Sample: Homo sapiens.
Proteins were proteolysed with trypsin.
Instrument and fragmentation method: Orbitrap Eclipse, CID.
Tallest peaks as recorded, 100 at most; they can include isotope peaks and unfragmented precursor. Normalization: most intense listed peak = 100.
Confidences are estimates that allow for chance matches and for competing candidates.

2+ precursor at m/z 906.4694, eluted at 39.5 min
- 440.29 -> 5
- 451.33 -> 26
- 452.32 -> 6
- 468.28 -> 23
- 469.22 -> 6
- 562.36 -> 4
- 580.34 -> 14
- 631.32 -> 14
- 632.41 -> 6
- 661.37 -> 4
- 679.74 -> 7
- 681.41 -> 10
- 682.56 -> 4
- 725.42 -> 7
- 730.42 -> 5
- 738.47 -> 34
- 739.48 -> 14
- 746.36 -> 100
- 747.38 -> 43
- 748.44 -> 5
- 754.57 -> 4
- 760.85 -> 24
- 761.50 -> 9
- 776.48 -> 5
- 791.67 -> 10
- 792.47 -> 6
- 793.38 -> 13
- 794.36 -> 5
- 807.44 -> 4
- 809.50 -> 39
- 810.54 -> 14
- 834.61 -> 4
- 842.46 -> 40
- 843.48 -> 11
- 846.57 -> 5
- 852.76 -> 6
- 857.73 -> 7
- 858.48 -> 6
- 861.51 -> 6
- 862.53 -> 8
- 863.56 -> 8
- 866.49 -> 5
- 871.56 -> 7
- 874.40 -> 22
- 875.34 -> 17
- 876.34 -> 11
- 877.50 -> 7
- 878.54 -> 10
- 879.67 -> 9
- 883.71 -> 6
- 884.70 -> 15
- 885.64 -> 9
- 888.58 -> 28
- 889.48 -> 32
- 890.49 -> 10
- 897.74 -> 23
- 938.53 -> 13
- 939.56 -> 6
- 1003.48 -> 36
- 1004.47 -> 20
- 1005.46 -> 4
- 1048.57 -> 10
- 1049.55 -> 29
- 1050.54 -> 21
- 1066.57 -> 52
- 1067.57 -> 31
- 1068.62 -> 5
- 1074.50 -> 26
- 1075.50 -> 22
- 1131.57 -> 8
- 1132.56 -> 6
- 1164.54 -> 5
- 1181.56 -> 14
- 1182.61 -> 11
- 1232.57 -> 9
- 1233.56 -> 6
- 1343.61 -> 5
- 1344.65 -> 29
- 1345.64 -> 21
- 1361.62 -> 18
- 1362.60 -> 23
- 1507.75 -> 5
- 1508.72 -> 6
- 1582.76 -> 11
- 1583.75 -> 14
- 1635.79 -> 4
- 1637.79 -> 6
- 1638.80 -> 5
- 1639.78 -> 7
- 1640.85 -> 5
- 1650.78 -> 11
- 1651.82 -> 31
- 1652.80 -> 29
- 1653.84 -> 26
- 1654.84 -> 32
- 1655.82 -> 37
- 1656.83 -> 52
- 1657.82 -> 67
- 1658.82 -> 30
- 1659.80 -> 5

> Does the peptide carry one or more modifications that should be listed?
Yes. Reportable: a TMTpro tag on the N-terminus and a TMTpro tag on K10.

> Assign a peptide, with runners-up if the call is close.
(tmtpro)-YYDQEAGTEK(tmtpro)
Confidence in the match: 0.99

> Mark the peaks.
746.36 b(3) | 1066.57 y(7) | 1003.48 b(5) | 1067.57 y(7) 13C | 1344.65 y(9) | 1049.55 y(7)-NH3 | 1074.50 b(6) | 451.33 y(1) | 468.28 b(1) | 1362.60 b(9) 13C | 1075.50 b(6) 13C | 874.40 b(4) | 1345.64 y(9) 13C | 1050.54 y(7)-NH3 13C | 1004.47 b(5) 13C | 1361.62 b(9) | 1181.56 y(8) | 580.34 y(2) | 631.32 b(2) | 938.53 y(6) | 1048.57 y(7)-H2O | 681.41 y(3) | 1232.57 b(8) | 1131.57 b(7) | 1132.56 b(7) 13C | 1233.56 b(8) 13C | 792.47 y(5)-NH3 | 1343.61 b(9)-H2O | 440.29 a(1) | 1164.54 y(8)-NH3 | 562.36 y(2)-H2O

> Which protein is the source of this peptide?
Formin-1 (FMN1, Q68DA7), residues 1235 to 1244.

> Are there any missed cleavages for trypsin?
The peptide contains none.

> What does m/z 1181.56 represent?
m/z 1181.56 is y(8): the last 8 residues (DQEAGTEK), charge 1+.